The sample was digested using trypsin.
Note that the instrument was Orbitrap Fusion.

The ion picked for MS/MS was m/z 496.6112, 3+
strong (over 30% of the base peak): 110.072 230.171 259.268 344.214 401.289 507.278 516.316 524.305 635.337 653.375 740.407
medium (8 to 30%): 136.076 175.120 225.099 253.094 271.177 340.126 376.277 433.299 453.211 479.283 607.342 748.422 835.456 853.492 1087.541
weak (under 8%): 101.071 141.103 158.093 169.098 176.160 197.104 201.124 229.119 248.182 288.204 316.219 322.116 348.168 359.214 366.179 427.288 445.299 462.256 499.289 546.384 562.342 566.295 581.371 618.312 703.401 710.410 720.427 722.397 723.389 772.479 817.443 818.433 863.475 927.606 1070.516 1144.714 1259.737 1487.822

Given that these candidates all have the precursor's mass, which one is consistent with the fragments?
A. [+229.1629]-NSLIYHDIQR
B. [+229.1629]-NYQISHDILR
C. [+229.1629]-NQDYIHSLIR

Selected: B, [+229.1629]-NYQISHDILR. Matches among the b and y ions: 2 for A, 13 for B and 5 for C.

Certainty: 99%
Assignments:
y1 175.120
y2 288.204
y3 401.289
y4 516.316
y5 653.375
y6 740.407
y7 853.492
b1 344.214
b2 507.278
b3 635.337
b4 748.422
b5 835.456
b7 1087.541
y1-NH3 158.093
y2-NH3 271.177
y4-NH3 499.289
y6-H2O 722.397
b3-NH3 618.312
b5-H2O 817.443
b5-NH3 818.433
b7-NH3 1070.516
a1 316.219
a2 479.283
a3 607.342
a4 720.427
prec 1487.822
int. SH-CO 197.104
int. IS 201.124
int. SH 225.099
int. DI 229.119
int. HD 253.094
int. SHD-H2O 322.116
int. SHD 340.126
int. HDI 366.179
int. ISHD 453.211
Imm-Q 101.071
Imm-H 110.072
Imm-Y 136.076
tag ion 230.171